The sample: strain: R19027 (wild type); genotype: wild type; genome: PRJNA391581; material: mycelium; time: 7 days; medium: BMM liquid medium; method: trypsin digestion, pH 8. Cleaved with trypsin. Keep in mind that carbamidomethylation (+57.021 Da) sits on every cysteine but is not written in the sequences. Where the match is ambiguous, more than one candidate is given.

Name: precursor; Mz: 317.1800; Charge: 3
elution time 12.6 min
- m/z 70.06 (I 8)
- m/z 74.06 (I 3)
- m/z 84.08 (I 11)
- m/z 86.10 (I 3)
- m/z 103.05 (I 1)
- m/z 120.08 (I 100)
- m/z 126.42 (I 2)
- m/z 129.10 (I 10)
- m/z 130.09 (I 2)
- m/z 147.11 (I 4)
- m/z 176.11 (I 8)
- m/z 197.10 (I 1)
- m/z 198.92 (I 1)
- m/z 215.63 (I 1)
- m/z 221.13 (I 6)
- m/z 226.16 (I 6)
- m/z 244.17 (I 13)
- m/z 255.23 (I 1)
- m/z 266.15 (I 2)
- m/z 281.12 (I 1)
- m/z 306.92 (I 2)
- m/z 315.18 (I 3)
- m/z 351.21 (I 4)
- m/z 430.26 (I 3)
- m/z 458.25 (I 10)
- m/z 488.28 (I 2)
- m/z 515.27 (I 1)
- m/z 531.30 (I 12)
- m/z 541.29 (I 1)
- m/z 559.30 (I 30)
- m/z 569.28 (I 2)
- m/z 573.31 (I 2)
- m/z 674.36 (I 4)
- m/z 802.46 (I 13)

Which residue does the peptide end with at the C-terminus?
Lysine, written K.

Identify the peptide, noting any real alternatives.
{"FTGRPFPK": "firm"}

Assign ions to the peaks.
74.06 is y1++, 84.08 is imm(K-NH3), 120.08 is imm(F), 129.10 is y1-H2O, 130.09 is y1-NH3, 147.11 is y1, 221.13 is a2, 226.16 is y2-H2O, 244.17 is y2, 315.18 is int TGR, 351.21 is y6++, 458.25 is int GRPF, 488.28 is y4, 531.30 is a5, 541.29 is b5-H2O, 559.30 is b5, 802.46 is y7

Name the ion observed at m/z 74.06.
The ion y1++ accounts for m/z 74.06: the last residue (K), charge 2+.